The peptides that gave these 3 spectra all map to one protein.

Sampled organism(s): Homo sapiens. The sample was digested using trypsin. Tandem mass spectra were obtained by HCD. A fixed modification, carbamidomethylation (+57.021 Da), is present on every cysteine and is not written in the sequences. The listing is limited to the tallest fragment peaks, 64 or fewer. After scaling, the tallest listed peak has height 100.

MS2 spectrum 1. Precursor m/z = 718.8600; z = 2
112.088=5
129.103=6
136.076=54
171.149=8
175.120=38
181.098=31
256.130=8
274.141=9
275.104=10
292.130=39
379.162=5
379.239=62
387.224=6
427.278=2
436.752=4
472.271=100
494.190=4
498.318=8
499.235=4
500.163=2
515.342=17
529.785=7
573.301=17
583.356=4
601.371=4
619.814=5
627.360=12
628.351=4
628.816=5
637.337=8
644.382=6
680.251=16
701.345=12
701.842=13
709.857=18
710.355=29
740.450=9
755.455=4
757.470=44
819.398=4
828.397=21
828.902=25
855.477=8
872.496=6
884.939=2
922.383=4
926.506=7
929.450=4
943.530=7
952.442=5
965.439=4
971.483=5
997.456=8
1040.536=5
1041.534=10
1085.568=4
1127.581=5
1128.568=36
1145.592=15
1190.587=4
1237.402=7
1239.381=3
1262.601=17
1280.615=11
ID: YQSDADLEALRR
Conf.: confident
Labelled peaks:
175.12: y1
515.34: y4
644.38: y5
757.47: y6
379.24: y6 2+
872.50: y7
436.75: y7 2+
943.53: y8
472.27: y8 2+
529.79: y9 2+
1145.59: y10
573.30: y10 2+
292.13: b2
379.16: b3
494.19: b4
680.25: b6
922.38: b8
1262.60: b11
427.28: y3-NH3
498.32: y4-NH3
627.36: y5-NH3
740.45: y6-NH3
855.48: y7-NH3
926.51: y8-NH3
1041.53: y9-NH3
1127.58: y10-H2O
1128.57: y10-NH3
628.82: y11-NH3 2+
275.10: b2-NH3
709.86: prec-H2O 2+
710.36: prec-NH3 2+
112.09: Imm-R-NH3
136.08: Imm-Y

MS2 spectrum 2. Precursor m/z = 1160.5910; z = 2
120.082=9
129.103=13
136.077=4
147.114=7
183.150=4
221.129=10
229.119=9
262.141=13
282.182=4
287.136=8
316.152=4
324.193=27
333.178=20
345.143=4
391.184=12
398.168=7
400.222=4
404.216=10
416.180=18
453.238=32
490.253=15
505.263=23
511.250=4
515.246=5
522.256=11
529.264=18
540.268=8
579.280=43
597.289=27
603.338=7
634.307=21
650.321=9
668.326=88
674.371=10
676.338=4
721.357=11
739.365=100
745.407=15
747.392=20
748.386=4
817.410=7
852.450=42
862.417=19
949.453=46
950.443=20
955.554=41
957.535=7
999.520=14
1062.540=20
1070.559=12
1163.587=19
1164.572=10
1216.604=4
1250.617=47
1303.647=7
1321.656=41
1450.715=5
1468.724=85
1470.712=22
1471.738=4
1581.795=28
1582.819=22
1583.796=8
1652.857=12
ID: [-17.0265]-QLVESGAAIFASTISDIETAADK
Conf.: probable
Labelled peaks:
147.11: y1
262.14: y2
333.18: y3
404.22: y4
505.26: y5
634.31: y6
747.39: y7
862.42: y8
949.45: y9
1062.54: y10
1163.59: y11
1250.62: y12
1321.66: y13
1468.72: y14
1581.80: y15
1652.86: y16
324.19: b3
453.24: b4
540.27: b5
597.29: b6
668.33: b7
739.37: b8
852.45: b9
999.52: b10
1070.56: b11
129.10: y1-H2O
316.15: y3-NH3
1303.65: y13-H2O
1450.72: y14-H2O
522.26: b5-H2O
579.28: b6-H2O
650.32: b7-H2O
721.36: b8-H2O
229.12: int(VE)
287.14: int(SGAA)
345.14: int(ESGA)
120.08: Imm-F

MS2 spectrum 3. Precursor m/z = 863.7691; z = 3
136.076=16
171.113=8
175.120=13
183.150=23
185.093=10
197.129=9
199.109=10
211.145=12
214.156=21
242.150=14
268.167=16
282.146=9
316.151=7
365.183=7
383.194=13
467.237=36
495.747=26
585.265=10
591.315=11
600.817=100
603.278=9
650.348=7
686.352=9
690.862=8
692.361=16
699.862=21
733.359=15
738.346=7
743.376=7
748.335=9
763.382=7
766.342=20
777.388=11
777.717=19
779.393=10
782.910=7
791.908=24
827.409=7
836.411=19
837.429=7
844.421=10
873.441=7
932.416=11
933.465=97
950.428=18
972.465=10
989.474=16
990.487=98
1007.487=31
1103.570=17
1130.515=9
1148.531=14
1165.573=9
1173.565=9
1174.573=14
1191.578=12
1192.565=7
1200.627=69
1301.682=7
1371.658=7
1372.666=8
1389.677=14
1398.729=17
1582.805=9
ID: QLPPSYGTYPSPTPLGPGSTSSLER
Conf.: confident
Labelled peaks:
175.12: y1
591.32: y5
692.36: y6
779.39: y7
836.41: y8
933.47: y9
467.24: y9 2+
990.49: y10
495.75: y10 2+
1103.57: y11
1200.63: y12
600.82: y12 2+
1301.68: y13
1398.73: y14
699.86: y14 2+
1582.81: y16
791.91: y16 2+
873.44: y17 2+
1174.57: y23 2+
242.15: b2
686.35: b6
743.38: b7
844.42: b8
1007.49: b9
1191.58: b11
1389.68: b13
690.86: y14-H2O 2+
782.91: y16-H2O 2+
1165.57: y23-H2O 2+
989.47: b9-H2O
1173.57: b11-H2O
1371.66: b13-H2O
214.16: a2
171.11: int(LG)
183.15: int(LP-CO)
185.09: int(PS)
199.11: int(PT)
211.15: int(LP)
268.17: int(PLG)
282.15: int(PPS)
383.19: int(PSPT)
603.28: int(PPSYGT)
136.08: Imm-Y
1372.67: b13-H2O M+1

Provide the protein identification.
Apoptosis-stimulating of p53 protein 1 (PPP1R13B, Q96KQ4).

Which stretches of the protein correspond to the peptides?
QLPPSYGTYPSPTPLGPGSTSSLER (457-481), YQSDADLEALRR (685-696), QLVESGAAIFASTISDIETAADK (972-994).

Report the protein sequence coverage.
Of the 1090 residues in the protein, the peptides cover 60, or 6%.